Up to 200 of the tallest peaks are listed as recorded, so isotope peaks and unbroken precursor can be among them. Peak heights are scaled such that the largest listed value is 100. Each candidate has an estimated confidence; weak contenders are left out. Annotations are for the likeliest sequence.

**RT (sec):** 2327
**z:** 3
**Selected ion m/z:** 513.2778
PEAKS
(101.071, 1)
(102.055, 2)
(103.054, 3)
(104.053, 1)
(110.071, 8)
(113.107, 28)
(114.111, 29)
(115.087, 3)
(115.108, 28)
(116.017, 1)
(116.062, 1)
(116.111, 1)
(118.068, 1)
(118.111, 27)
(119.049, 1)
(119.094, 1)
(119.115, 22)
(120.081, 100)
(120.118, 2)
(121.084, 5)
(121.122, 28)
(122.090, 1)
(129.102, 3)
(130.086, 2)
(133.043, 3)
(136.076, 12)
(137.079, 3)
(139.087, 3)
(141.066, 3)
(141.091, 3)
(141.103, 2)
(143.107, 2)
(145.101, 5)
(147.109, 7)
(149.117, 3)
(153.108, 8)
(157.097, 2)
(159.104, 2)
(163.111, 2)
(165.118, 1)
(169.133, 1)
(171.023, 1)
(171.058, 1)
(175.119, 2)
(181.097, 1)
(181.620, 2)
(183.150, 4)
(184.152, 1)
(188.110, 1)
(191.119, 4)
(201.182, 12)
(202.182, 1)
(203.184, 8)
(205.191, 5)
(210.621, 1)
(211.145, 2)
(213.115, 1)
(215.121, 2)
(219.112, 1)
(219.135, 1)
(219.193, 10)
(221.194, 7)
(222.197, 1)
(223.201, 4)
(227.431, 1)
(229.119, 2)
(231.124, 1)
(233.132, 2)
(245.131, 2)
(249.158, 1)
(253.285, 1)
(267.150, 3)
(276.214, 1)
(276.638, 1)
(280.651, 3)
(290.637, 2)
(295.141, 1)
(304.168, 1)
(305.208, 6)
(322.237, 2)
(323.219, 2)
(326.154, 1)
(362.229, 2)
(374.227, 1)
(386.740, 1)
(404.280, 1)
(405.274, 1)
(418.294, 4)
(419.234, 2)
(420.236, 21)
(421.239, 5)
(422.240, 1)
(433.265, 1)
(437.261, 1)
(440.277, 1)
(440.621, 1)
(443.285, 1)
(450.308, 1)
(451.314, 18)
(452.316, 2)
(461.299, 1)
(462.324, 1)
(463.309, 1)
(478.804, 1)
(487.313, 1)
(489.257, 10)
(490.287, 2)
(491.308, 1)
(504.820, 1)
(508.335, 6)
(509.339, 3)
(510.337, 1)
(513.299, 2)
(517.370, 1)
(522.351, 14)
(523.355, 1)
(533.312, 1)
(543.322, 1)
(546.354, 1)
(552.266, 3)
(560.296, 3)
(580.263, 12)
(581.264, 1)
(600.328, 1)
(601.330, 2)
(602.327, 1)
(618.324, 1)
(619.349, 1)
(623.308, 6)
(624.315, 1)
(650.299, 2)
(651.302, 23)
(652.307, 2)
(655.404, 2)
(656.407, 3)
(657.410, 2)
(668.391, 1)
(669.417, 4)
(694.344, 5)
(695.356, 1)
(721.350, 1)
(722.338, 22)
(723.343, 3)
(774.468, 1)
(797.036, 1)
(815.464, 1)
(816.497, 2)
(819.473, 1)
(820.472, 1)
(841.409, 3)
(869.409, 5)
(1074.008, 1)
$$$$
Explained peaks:
113.107: reporter ion
114.111: reporter ion
115.108: reporter ion
116.111: reporter ion
118.111: reporter ion
119.115: reporter ion
120.118: reporter ion
121.122: reporter ion
133.043: C(cam) immonium
305.208: cleaved tag
420.236: b1
421.239: b1 iso1
422.240: b1 iso2
451.314: y1
452.316: y1 iso1
522.351: y2
523.355: y2 iso1
552.266: a2
580.263: b2
581.264: b2 iso1
623.308: a3
624.315: a3 iso1
651.302: b3
652.307: b3 iso1
669.417: y3
694.344: a4
722.338: b4
723.343: b4 iso1
841.409: a5
869.409: b5
Candidate sequences:
- [iTRAQ8plex]-DC[Carbamidomethyl]AAFFAK[iTRAQ8plex] | 0.99
Molecular formula: C56[13C]14H108N16[15N]2O18S
Theoretical neutral mass: 1536.8220 Da
Precursor error: -6.8 ppm
Share of listed intensity explained: 47%
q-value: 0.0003
Measured neutral mass: 1536.812 Da
Residues whose order the peaks leave open: none

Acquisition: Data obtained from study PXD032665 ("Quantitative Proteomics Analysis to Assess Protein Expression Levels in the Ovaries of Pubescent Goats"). The biological source of the sample is Capra hircus. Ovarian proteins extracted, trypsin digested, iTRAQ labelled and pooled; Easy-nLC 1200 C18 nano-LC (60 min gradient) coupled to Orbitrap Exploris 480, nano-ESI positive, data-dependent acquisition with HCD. The sample: strain: Anhui white goat; material: ovary; itraq mix: prepubertal and pubertal ovaries. Proteins were cut into peptides with trypsin.